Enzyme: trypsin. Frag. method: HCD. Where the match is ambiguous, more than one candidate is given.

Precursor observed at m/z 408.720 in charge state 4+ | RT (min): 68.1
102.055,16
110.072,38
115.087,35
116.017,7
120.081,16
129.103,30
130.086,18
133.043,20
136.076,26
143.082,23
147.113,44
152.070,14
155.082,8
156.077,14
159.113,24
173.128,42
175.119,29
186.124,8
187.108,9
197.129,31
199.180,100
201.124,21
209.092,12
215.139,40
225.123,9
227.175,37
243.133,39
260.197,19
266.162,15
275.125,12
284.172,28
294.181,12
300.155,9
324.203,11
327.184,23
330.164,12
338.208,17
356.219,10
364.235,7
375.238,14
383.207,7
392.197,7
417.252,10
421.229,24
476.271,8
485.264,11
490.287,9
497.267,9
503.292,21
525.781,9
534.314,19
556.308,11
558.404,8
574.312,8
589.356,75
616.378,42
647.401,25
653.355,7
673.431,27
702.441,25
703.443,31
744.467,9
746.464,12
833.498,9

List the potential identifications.
ELLEPGC(+57.02)SVLLHHK - firm

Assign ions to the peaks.
a(1): 102.055
imm H: 110.072
y(1)-H2O: 129.103
y(1)-NH3: 130.086
imm C(cam): 133.043
y(1): 147.113
a(2): 215.139
b(2)-H2O: 225.123
b(2): 243.133
y(2)-H2O: 266.162
y(2): 284.172
y(5)++: 324.203
b(3)-H2O: 338.208
b(3): 356.219
internal LLH: 364.235
y(10)+++: 383.207
y(7)++: 417.252
y(3): 421.229
b(4): 485.264
y(8)++: 497.267
y(9)++: 525.781
y(4): 534.314
y(10)++: 574.312
y(5): 647.401
y(6): 746.464
y(7): 833.498